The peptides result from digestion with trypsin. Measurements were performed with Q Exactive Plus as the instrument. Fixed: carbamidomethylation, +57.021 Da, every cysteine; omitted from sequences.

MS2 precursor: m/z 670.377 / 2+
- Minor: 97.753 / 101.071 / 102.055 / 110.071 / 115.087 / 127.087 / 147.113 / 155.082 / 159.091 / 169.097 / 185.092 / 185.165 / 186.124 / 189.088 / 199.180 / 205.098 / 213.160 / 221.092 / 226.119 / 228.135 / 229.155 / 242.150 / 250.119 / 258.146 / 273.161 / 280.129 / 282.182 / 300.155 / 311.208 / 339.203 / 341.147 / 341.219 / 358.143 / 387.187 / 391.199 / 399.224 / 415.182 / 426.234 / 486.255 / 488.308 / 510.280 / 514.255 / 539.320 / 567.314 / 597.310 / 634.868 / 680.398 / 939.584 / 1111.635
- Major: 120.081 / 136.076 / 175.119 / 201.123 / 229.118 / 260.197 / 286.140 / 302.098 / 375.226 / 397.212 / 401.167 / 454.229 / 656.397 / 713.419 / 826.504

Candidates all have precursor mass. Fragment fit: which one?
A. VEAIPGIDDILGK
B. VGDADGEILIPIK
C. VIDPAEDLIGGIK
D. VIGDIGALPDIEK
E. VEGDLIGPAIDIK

Option: E; peptide: VEGDLIGPAIDIK. Count of matched b and y ions: 6 for A, 2 for B, 3 for C, 2 for D and 13 for E.

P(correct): 0.99
Ion assignments:
- 102.055: Imm-E
- 127.087: internal GP-CO
- 147.113: y1
- 155.082: internal GP
- 169.097: internal PA
- 201.123: a2
- 226.119: internal GPA
- 229.118: b2
- 258.146: a3
- 260.197: y2
- 282.182: internal PAI
- 286.140: b3
- 300.155: internal AID
- 302.098: internal EGD
- 339.203: internal IGPA
- 375.226: y3
- 399.224: internal GDLI
- 401.167: b4
- 415.182: internal EGDL
- 486.255: a5
- 488.308: y4
- 514.255: b5
- 656.397: y6
- 713.419: y7
- 826.504: y8
- 939.584: y9
- 1111.635: y11